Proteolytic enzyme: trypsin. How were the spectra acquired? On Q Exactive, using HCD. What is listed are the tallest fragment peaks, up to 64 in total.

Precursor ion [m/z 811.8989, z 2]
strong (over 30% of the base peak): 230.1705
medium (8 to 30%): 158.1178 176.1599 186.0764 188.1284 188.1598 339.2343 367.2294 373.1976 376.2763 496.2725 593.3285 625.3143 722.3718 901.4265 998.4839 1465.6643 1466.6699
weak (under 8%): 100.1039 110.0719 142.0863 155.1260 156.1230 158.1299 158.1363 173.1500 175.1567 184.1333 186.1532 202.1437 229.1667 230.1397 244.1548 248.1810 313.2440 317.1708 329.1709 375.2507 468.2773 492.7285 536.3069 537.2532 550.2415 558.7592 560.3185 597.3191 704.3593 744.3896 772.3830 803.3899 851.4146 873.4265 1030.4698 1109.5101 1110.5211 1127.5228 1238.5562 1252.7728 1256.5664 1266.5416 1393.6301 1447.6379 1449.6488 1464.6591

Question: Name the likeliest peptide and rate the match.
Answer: (tmt)-HEEFEEGC(cam)K(tmt) (99%)

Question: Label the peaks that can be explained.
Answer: 230.1705 -> intact tag, 367.2294 -> b1, 593.3285 -> y3, 496.2725 -> b2, 625.3143 -> b3, 376.2763 -> y1, 339.2343 -> a1, 722.3718 -> y4, 901.4265 -> b5, 998.4839 -> y6, 772.3830 -> b4, 851.4146 -> y5, 1256.5664 -> y8, 597.3191 -> a3, 744.3896 -> a4, 110.0719 -> immonium H, 1127.5228 -> y7, 1030.4698 -> b6, 536.3069 -> y2, 873.4265 -> a5, 1238.5562 -> y8-H2O, 704.3593 -> y4-H2O, 1110.5211 -> y7-H2O 13C, 468.2773 -> a2, 803.3899 -> precursor-NH3++, 1109.5101 -> y7-H2O

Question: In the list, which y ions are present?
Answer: y1, y2, y3, y4, y5, y6, y7 and y8.

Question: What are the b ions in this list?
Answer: b1, b2, b3, b4, b5 and b6.